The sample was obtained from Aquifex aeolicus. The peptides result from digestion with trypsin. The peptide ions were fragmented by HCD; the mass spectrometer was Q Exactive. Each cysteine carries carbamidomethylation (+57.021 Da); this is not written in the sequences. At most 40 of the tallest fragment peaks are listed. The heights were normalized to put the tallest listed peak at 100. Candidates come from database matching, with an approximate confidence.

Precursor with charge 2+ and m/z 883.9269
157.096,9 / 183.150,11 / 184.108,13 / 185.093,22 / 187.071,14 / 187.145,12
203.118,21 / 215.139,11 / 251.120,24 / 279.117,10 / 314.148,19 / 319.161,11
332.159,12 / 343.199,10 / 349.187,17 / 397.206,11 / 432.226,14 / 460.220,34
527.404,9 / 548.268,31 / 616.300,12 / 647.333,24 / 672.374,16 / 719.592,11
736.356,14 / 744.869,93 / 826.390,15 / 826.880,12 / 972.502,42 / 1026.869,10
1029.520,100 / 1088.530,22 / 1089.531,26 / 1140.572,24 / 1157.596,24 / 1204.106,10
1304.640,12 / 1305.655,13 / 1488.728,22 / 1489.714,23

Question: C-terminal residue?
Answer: Residue: lysine (K).

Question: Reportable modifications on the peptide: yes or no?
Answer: No modification to report.

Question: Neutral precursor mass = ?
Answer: By the relation M = (m/z − 1.00728) × 2, M is 1765.839 Da.

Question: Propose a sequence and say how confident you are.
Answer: FMPSFQGPEVVASAGDK
P(correct): 99%

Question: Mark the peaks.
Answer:
m/z 157.096: internal-PS-28
m/z 185.093: internal-PS
m/z 251.120: a2
m/z 279.117: b2
m/z 314.148: internal-PSF-18
m/z 319.161: y3
m/z 332.159: internal-PSF
m/z 460.220: internal-PSFQ
m/z 548.268: y6
m/z 647.333: y7
m/z 736.356: y15-17(2+)
m/z 744.869: y15(2+)
m/z 972.502: y10
m/z 1029.520: y11
m/z 1157.596: y12
m/z 1304.640: y13
m/z 1305.655: y13 isotope
m/z 1488.728: y15

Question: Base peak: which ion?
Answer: It is y11 at m/z 1029.520: the last 11 residues (GPEVVASAGDK), charge 1+.

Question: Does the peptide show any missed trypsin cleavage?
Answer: It has none.

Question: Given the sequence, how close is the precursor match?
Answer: Using the theoretical m/z of 883.9245, one obtains an error of +2.7 ppm.